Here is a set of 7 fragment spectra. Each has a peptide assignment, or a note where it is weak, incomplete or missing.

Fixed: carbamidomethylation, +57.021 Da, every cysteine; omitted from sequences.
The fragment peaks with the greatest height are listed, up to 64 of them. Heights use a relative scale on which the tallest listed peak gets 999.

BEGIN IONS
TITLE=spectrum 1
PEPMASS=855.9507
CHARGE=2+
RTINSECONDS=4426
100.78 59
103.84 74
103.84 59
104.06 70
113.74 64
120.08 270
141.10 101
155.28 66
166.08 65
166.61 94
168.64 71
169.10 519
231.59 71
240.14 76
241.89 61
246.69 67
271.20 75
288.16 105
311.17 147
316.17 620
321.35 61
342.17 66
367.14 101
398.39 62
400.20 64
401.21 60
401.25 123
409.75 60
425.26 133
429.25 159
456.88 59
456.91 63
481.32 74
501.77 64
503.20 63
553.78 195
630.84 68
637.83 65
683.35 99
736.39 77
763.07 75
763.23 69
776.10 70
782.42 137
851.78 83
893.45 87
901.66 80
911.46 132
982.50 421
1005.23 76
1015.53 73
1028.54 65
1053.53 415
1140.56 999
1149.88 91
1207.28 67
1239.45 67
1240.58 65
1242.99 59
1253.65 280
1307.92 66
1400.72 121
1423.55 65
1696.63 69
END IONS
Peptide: [Carbamyl]-VPAFLSAAEVEEHLR, 99%
Bond coverage: 10 of 14
Protein match: Ketimine reductase mu-crystallin (CRYM, Q14894)
Residues: 4-18
Species: Homo sapiens
Order taken from the database: V1-P2, H13-R15
Peak assignments:
- 120.08: imm F
- 141.10: int PA-CO
- 169.10: int PA
- 240.14: b2
- 311.17: b3
- 316.17: int PAF
- 425.26: y3
- 429.25: int PAFL
- 683.35: y5
- 736.39: y13++
- 782.42: y6
- 893.45: y7-H2O
- 911.46: y7
- 982.50: y8
- 1028.54: b10
- 1053.53: y9
- 1140.56: y10
- 1253.65: y11
- 1400.72: y12

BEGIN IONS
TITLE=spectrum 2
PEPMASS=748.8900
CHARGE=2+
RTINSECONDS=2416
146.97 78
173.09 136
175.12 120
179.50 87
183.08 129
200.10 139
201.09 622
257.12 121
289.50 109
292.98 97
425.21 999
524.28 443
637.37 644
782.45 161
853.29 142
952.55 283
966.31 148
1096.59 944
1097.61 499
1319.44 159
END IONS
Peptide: AEAQGSTTLLVSYR as its M+1 isotope, 90%
Bond coverage: 7 of 13
Protein match: Nuclear pore membrane glycoprotein 210 (NUP210, Q8TEM1)
Residues: 612-625
Species: Homo sapiens
Order taken from the database: A1-E2, A3-Q4, G5-S6, T7-L9, S12-Y13
Peak assignments:
- 173.09: a2
- 175.12: y1
- 183.08: b2-H2O
- 200.10: int AQ
- 201.09: b2
- 257.12: int AQG
- 425.21: y3
- 524.28: y4
- 637.37: y5
- 952.55: y8
- 1096.59: y10

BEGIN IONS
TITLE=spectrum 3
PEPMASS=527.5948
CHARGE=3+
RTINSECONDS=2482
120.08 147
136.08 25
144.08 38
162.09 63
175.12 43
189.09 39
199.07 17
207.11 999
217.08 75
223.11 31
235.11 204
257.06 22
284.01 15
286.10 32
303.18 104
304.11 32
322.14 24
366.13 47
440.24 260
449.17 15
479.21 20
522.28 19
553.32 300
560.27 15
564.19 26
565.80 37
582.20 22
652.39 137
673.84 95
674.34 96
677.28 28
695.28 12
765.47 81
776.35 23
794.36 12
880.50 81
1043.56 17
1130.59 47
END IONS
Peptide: SFSQ[Deamidated]SYDLVIHQR, 99%
Bond coverage: 11 of 12
Protein match: Zinc finger protein 544 (ZNF544, Q6NX49)
Residues: 388-400
Species: Homo sapiens
Order taken from the database: S1-F2
Peak assignments:
- 120.08: imm F
- 136.08: imm Y
- 175.12: y1
- 189.09: int SQ[Deamidated]-CO
- 199.07: int SQ[Deamidated]-H2O
- 207.11: a2
- 217.08: int SQ[Deamidated]
- 235.11: b2
- 303.18: y2
- 322.14: b3
- 366.13: int SYD
- 440.24: y3
- 479.21: int SYDL
- 522.28: y8++
- 553.32: y4
- 565.80: y9++
- 652.39: y5
- 673.84: y11++
- 674.34: y11++ iso1
- 765.47: y6
- 880.50: y7
- 1043.56: y8
- 1130.59: y9

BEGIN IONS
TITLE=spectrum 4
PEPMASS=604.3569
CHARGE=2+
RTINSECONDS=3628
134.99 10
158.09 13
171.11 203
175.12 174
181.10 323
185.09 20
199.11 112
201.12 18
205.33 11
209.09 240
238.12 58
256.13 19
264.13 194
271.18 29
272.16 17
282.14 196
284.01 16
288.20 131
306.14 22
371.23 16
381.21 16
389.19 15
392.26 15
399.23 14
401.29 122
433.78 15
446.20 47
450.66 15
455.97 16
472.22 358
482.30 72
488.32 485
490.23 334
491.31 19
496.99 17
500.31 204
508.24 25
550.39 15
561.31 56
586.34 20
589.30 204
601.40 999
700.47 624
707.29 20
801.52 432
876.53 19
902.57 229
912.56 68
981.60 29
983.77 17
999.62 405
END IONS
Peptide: [Gln->pyro-Glu]-QPPTTVLSLLR, 99%
Bond coverage: 9 of 10
Protein match: Methyl-CpG-binding domain protein 5 (MBD5, Q9P267)
Residues: 661-671
Species: Homo sapiens
Order taken from the database: Q1-P2
Peak assignments:
- 158.09: y1-NH3
- 171.11: int PT-CO
- 175.12: y1
- 181.10: a2
- 199.11: int PT
- 201.12: int TV
- 209.09: b2
- 271.18: y2-NH3
- 288.20: y2
- 306.14: b3
- 389.19: b4-H2O
- 399.23: int PTTV
- 401.29: y3
- 488.32: y4
- 490.23: b5-H2O
- 491.31: y9-H2O++
- 500.31: y9++
- 508.24: b5
- 589.30: b6-H2O
- 601.40: y5
- 700.47: y6
- 801.52: y7
- 902.57: y8
- 981.60: y9-H2O
- 999.62: y9

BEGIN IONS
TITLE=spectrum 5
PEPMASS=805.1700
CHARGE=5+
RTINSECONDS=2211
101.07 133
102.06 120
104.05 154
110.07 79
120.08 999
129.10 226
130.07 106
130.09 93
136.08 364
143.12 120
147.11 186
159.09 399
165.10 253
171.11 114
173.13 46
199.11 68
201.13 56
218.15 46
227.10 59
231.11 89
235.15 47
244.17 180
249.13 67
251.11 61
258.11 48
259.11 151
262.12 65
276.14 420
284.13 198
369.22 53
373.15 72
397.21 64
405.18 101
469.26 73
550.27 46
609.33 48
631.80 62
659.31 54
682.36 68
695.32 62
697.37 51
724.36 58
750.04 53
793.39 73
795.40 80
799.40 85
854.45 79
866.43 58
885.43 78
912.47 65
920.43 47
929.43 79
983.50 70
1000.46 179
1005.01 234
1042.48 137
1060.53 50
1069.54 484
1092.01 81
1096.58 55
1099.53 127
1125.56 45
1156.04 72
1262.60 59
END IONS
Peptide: [Gln->pyro-Glu]-QIGGDGMMDITDTYKFQEGQEEERLALETALMYGAK, 90%
Bond coverage: 9 of 35
Protein match: Coagulation factor XIII A chain (F13A1, P00488)
Residues: 469-504
Species: Homo sapiens
Order taken from the database: Q1-Q17, G19-Q20, E21-A26, T29-A30, L31-G34
Peak assignments:
- 101.07: imm Q
- 102.06: imm E
- 104.05: imm M
- 120.08: imm F
- 129.10: y1-H2O
- 130.09: y1-NH3
- 136.08: imm Y
- 147.11: y1
- 201.13: y2-NH3
- 218.15: y2
- 405.18: int FQE
- 682.36: y6
- 854.45: y8
- 912.47: y16++
- 983.50: y9
- 1005.01: y18++
- 1060.53: y19-H2O++
- 1069.54: y19++
- 1096.58: y10

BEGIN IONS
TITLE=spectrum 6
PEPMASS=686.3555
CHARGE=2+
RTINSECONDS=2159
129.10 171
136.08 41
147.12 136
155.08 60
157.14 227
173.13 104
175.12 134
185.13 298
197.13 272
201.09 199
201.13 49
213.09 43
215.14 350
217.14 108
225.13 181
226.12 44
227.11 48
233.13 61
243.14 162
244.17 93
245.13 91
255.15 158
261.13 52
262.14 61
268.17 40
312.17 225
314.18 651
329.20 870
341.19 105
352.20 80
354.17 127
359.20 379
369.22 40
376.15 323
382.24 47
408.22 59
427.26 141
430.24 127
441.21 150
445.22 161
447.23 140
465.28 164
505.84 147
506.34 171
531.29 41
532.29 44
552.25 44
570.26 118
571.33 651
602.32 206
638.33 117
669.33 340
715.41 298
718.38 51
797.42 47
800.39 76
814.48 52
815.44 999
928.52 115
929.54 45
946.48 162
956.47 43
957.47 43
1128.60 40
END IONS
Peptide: ELEANVLATAPDK as its M+1 isotope, 70%; else ELEAN[Deamidated]VLATAPDK, 15%
Protein match: Structural maintenance of chromosomes protein 4 (SMC4, Q9NTJ3)
Residues: 841-853
Species: Homo sapiens
Peak assignments (best match):
- 129.10: y1-H2O
- 147.12: y1
- 215.14: a2
- 225.13: b2-H2O
- 243.14: b2
- 262.14: y2
- 314.18: int LEA
- 341.19: y3-H2O
- 354.17: b3-H2O
- 359.20: y3
- 430.24: y4
- 531.29: y5
- 532.29: y5 iso1
- 602.32: y6
- 638.33: b6-H2O
- 715.41: y7
- 814.48: y8
- 928.52: y9
- 1128.60: y11

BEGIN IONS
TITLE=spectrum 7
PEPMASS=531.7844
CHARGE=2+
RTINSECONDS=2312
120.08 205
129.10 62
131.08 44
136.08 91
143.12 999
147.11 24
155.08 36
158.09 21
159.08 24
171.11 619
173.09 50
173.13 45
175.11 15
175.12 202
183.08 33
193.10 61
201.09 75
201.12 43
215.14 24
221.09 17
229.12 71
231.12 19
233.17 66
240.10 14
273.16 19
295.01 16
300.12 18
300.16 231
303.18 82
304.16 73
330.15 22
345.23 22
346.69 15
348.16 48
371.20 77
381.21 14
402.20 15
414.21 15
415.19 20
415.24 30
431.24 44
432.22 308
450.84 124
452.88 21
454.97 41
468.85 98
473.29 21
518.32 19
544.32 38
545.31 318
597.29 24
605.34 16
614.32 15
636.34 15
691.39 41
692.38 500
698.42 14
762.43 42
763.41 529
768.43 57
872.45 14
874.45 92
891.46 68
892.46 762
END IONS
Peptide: AVEAFIQQ[Deamidated]R, 70%; else AVEAFIQ[Deamidated]QR, 30%
Protein match: Protein zyg-11 homolog B (ZYG11B, Q9C0D3)
Residues: 283-291
Species: Homo sapiens
Peak assignments (best match):
- 120.08: imm F
- 143.12: a2
- 158.09: y1-NH3
- 171.11: b2
- 173.09: int EA-CO
- 175.12: y1
- 183.08: int EA-H2O
- 201.09: int EA
- 201.12: int VE-CO
- 229.12: int VE
- 273.16: y4++
- 300.16: b3
- 304.16: y2
- 330.15: int EAF-H2O
- 346.69: y5++
- 348.16: int EAF
- 371.20: b4
- 414.21: y3-H2O
- 415.19: y3-NH3
- 432.22: y3
- 545.31: y4
- 692.38: y5
- 763.41: y6
- 874.45: y7-H2O
- 892.46: y7

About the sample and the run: Taxon: Homo sapiens. enzyme=trypsin. Fragmentation technique: HCD.